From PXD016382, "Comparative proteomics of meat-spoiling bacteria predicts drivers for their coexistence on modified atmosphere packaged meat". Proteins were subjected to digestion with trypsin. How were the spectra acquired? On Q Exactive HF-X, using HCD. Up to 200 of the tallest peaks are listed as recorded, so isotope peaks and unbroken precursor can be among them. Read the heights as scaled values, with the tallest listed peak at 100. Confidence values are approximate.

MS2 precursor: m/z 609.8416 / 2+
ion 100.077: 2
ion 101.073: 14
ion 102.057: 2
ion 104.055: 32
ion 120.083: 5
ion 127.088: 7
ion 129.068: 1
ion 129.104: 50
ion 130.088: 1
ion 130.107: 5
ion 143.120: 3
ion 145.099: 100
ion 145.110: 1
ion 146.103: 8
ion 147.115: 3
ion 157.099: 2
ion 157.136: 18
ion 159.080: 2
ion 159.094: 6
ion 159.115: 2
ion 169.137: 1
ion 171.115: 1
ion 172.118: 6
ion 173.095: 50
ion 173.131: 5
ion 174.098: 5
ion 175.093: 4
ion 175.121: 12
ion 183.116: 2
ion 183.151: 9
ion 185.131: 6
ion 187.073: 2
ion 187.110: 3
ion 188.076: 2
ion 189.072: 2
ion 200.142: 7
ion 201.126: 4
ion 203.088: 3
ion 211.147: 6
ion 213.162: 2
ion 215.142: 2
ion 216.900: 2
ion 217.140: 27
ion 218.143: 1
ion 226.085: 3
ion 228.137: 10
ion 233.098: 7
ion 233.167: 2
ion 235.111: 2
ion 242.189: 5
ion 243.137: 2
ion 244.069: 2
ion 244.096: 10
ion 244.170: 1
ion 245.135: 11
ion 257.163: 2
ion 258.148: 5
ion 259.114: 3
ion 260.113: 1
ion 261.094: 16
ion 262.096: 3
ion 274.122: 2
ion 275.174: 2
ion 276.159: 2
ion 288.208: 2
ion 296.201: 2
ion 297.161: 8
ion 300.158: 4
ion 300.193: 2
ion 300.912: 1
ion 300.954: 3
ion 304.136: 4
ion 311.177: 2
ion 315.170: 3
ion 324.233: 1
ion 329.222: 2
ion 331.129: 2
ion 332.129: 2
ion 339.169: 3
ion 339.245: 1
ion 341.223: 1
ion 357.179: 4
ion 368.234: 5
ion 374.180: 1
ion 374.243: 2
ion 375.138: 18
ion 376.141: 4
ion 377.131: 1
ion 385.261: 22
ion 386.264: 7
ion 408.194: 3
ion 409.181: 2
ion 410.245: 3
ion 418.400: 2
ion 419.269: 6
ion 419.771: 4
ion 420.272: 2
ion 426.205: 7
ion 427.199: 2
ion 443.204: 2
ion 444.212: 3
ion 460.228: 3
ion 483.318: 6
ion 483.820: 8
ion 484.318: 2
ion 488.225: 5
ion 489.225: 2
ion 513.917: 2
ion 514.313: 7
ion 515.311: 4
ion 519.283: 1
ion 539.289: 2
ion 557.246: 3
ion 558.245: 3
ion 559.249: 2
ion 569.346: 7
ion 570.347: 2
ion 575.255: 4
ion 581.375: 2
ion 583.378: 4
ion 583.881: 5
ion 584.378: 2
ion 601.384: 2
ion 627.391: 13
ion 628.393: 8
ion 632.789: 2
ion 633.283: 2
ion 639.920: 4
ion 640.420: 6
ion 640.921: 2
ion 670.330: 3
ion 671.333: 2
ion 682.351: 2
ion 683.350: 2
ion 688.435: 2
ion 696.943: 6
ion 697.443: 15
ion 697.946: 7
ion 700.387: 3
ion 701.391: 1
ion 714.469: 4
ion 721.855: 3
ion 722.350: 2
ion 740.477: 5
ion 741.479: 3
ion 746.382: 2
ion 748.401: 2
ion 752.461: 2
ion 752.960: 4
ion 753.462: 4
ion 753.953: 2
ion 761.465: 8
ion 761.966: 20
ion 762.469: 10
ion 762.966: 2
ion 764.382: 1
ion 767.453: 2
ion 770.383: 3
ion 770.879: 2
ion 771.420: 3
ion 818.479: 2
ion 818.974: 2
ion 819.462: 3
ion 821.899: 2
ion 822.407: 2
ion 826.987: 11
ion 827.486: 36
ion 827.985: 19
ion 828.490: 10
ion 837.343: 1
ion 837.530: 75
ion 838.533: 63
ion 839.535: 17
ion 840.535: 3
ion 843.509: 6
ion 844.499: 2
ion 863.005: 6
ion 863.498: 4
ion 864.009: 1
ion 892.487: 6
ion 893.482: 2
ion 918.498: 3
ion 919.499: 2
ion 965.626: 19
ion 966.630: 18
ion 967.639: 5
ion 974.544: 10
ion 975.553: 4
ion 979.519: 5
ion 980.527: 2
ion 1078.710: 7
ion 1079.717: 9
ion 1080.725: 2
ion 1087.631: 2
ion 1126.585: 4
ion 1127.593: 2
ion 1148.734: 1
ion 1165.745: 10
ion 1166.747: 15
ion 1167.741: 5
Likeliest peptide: MLMELNIVQK
P(correct): 90%
PTMs: none; Monoisotopic mass: 1217.6512 Da; Matched intensity: 15%; Source protein: Nuclease SbcCD subunit D (sbcD, A0A2R7ZZT4); Taxon: Carnobacterium divergens; Neutral mass: 1217.669 Da; Order taken from the database: N6-I7
Assigned peaks: {"101.073": "Q immonium", "102.057": "E immonium", "104.055": "M immonium", "129.104": "y1-18", "130.088": "y1-17", "130.107": "y1-18 isotope", "147.115": "y1", "217.140": "a2", "218.143": "a2 isotope", "245.135": "b2", "257.163": "y2-18", "258.148": "y2-17", "275.174": "y2", "374.243": "y3", "601.384": "y5", "697.443": "y6-17", "714.469": "y6", "843.509": "y7", "974.544": "y8", "975.553": "y8 isotope", "1087.631": "y9"}
Another precursor seems to contribute: TAMENLSIKPIIEPIR (3+), giving b2 173.095, y1 175.121, y2 288.208, b3 304.136, y3 385.261, y5 627.391, y6 740.477, y7 837.530, y8 965.626, y9 1078.710, y10 1165.745